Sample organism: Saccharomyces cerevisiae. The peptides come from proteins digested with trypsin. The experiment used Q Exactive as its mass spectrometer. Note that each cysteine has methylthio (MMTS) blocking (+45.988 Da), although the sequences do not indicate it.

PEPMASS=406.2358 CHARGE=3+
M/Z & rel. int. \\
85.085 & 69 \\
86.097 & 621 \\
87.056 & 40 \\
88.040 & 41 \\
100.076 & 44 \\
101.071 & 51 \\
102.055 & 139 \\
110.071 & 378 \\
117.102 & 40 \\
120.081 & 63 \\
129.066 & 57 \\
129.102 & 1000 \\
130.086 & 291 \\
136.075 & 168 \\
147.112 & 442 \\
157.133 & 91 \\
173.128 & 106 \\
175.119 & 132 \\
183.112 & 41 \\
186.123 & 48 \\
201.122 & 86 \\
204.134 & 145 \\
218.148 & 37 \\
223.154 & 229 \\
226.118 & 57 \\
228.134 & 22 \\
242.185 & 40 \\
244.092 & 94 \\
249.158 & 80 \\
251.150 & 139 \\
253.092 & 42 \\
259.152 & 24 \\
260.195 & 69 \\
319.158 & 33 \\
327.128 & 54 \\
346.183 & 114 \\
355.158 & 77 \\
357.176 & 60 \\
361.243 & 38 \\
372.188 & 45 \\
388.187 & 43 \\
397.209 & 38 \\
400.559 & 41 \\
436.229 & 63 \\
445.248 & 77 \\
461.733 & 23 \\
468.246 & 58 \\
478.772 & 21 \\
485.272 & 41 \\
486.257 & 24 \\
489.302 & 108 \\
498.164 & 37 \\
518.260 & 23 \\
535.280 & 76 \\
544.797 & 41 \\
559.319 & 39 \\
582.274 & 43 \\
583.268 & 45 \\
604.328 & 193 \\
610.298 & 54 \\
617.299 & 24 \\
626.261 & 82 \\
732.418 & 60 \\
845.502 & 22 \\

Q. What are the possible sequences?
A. KNELKDGATIK
Confidence: confident

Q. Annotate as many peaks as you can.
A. 129.102 is y1-H2O, 86.097 is imm(L/I), 147.112 is y1, 130.086 is y1-NH3, 604.328 is y6, 102.055 is imm(E), 489.302 is y5, 244.092 is internal DGA, 355.158 is b3-NH3, 260.195 is y2, 732.418 is y7, 357.176 is internal NEL, 468.246 is b4-NH3, 226.118 is b2-NH3, 372.188 is b3, 485.272 is b4, 400.559 is parent-NH3^3, 88.040 is imm(D), 544.797 is y10^2, 87.056 is imm(N), 242.185 is y2-H2O, 361.243 is y3, 486.257 is internal ELKD, 845.502 is y8, 478.772 is y9-H2O^2

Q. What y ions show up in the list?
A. y1, y2, y3, y5, y6, y7, y8 and y10.

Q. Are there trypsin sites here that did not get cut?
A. 2, after K1 and K5.

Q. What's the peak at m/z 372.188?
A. The peak at m/z 372.188 is the ion b3, which here means the first 3 residues (KNE), charge 1+.

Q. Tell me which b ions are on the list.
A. b3 and b4.